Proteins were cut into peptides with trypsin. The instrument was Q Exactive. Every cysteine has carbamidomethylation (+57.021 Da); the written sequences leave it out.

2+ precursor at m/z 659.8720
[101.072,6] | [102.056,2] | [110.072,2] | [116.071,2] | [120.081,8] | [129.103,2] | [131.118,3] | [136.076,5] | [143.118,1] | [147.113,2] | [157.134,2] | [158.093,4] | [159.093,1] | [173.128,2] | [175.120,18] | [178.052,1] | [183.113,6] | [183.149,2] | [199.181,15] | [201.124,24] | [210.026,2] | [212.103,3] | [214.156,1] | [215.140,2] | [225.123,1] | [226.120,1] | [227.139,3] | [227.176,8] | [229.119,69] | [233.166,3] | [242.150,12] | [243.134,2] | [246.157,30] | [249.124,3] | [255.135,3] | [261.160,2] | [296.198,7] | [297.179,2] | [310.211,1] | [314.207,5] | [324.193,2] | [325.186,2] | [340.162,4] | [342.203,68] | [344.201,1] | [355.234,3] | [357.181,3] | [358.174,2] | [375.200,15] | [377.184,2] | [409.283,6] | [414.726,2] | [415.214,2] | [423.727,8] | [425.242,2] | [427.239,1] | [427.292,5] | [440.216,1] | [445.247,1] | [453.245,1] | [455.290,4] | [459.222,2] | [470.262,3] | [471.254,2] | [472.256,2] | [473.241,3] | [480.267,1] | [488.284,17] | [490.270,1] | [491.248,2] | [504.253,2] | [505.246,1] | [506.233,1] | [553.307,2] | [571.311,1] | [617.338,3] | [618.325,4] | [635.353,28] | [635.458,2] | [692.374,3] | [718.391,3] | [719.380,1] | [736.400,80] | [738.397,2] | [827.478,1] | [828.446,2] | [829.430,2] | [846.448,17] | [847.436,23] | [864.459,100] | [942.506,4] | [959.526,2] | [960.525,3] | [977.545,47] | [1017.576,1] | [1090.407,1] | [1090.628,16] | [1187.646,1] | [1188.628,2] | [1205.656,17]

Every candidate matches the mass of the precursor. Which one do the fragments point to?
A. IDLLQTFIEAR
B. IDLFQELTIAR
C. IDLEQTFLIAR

IDLLQTFIEAR, option A.

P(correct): 99%
Peak annotations:
101.072,imm. Q
102.056,imm. E
120.081,imm. F
158.093,y1-NH3
175.120,y1
199.181,int(LL-CO)
201.124,a2
214.156,int(LQ-CO)
215.140,int(IE-CO)
225.123,int(IE-H2O)
227.176,int(LL)
229.119,b2
233.166,int(FI-CO)
242.150,int(LQ)
243.134,int(IE)
246.157,y2
249.124,int(TF)
261.160,int(FI)
314.207,a3
324.193,b3-H2O
342.203,b3
355.234,int(LLQ)
358.174,y3-NH3
375.200,y3
377.184,int(QTF)
423.727,y7-H2O++
427.292,a4
455.290,b4
470.262,int(DLLQ)
471.254,y4-NH3
480.267,y8-H2O++
488.284,y4
490.270,int(LQTF)
491.248,int(TFIE)
617.338,y5-H2O
618.325,y5-NH3
635.353,y5
718.391,y6-H2O
719.380,y6-NH3
736.400,y6
846.448,y7-H2O
847.436,y7-NH3
864.459,y7
959.526,y8-H2O
960.525,y8-NH3
977.545,y8
1090.628,y9
1187.646,y10-H2O
1188.628,y10-NH3
1205.656,y10